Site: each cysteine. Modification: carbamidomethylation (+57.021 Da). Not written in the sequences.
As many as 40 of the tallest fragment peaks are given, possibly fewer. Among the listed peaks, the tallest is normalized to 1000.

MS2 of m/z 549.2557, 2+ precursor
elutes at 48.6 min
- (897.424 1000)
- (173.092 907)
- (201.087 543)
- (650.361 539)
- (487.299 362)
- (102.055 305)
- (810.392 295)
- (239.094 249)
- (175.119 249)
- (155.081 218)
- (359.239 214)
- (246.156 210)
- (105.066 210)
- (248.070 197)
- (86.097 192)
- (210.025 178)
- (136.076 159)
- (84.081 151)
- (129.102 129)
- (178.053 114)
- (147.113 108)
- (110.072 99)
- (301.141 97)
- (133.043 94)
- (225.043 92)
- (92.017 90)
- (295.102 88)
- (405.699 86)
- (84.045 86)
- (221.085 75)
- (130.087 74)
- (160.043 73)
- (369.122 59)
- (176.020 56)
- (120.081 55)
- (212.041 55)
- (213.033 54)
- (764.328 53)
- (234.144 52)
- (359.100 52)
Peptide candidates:
* AESCYQLAR	very strong, 99%
Mods: only the fixed ones; Chemical formula: C45H72N14O16S; Calculated mass: 1096.4971 Da; Precursor error: -0.3 ppm; Share of listed intensity explained: 69%; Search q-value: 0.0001; From protein: Ctr9, isoform A (Ctr9, Q7K0X3); Precursor neutral mass: 1096.497 Da; Residues whose order the peaks leave open: A1-E2
Identified fragments: Imm-E-H2O at 84.05; Imm-L/I at 86.10; Imm-E at 102.06; Imm-C(cam) at 133.04; Imm-Y at 136.08; a2 at 173.09; y1 at 175.12; b2 at 201.09; y2 at 246.16; internal SC at 248.07; y3 at 359.24; y6++ at 405.70; y4 at 487.30; y5 at 650.36; y6 at 810.39; y7 at 897.42

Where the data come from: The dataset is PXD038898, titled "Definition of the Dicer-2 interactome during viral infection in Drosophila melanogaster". The biological material was derived from Drosophila melanogaster. Experimental condition: material: whole adult flies; extract: anti-GFP immunoprecipitate. Enzymatic digestion was performed using trypsin. The measurements were made on Q Exactive.